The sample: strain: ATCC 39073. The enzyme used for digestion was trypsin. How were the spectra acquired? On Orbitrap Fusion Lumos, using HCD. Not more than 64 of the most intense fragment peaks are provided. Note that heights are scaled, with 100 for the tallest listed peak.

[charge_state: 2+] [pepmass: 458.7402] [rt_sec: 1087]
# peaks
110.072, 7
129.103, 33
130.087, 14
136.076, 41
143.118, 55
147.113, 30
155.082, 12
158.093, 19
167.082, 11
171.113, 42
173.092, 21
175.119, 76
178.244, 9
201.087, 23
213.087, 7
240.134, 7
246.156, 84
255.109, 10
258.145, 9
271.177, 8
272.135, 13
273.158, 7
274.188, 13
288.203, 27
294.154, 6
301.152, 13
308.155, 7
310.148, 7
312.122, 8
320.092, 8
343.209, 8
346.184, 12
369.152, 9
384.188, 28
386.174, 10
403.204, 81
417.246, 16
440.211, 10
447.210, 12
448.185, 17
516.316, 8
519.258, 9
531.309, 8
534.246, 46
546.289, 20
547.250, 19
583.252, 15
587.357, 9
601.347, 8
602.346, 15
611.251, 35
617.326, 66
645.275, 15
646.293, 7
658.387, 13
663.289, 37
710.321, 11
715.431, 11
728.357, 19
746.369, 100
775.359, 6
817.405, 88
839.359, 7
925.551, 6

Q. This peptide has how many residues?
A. 8 residues in total.

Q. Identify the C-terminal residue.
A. Arginine, R.

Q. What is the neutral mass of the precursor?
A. Subtract 1.00728 from the m/z and multiply the result by 2: 915.466 Da.

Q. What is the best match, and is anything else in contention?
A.
1) VAEAEELR: 0.99

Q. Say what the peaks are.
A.
m/z 175.119: y1
m/z 288.203: y2
m/z 417.246: y3
m/z 546.289: y4
m/z 617.326: y5
m/z 746.369: y6
m/z 817.405: y7
m/z 171.113: b2
m/z 158.093: y1-NH3
m/z 271.177: y2-NH3
m/z 728.357: y6-H2O
m/z 143.118: a2
Likely co-fragmented peptide: KGDM[Oxidation]YVEMGGNR (3+, m/z 458.21): b3 301.152, y3 346.184, y4 403.204, b4 448.185, y5 534.246, b5 611.251, y6 663.289, b6 710.321, b7 839.359